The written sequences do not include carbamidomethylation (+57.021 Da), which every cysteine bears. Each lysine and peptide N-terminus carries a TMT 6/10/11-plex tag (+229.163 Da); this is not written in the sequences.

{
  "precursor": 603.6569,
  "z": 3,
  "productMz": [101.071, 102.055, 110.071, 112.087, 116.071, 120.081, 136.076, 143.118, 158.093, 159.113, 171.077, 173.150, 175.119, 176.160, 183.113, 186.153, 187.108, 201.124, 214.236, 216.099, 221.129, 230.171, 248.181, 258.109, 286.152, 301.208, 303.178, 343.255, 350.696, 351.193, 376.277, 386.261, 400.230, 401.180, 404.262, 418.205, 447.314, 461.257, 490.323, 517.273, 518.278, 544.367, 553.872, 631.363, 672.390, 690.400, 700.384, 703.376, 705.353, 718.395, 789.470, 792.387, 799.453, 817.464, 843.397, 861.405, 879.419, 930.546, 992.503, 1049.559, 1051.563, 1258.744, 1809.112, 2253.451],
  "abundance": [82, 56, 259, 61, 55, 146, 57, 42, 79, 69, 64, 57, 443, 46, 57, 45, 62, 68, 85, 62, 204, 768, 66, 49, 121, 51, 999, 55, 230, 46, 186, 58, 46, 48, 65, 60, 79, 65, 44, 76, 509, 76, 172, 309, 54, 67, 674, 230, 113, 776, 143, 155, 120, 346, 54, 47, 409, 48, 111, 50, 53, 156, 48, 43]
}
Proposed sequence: SGSGISVISSTSVDQR
Confidence: 99%
Formula: C71[13C]4H130N21[15N]O29
Calculated monoisotopic mass: 1807.9479 Da
Share of listed intensity explained: 69%
Source protein: Intersectin-1 (ITSN1, Q15811)
Position in protein: 313-328
Taxon: Homo sapiens
Measured neutral mass: 1807.949 Da
Annotation: 303.178: y2 | 718.395: b6 | 230.171: tag ion | 700.384: b6-18 | 518.278: b4 | 175.119: y1 | 879.419: y8 | 817.464: b7 | 631.363: b5 | 792.387: y7 | 789.470: a7 | 286.152: y2-17 | 799.453: b7-18 | 705.353: y6 | 992.503: y9 | 101.071: imm. Q | 158.093: y1-17 | 517.273: y4 | 159.113: SV-28 internal | 201.124: IS internal | 690.400: a6 | 461.257: b3 | 187.108: SV internal | 112.087: imm. R-17 | 418.205: y3 | 183.113: IS-18 internal | 930.546: b8 | 401.180: y3-17 | 861.405: y8-18

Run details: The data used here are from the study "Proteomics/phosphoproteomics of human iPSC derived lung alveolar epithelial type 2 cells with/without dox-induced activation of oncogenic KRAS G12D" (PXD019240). Species of origin: Homo sapiens. Cleaved with trypsin. Spectra from Q Exactive HF-X. The software merged each recognised isotope cluster into one peak at charge 1.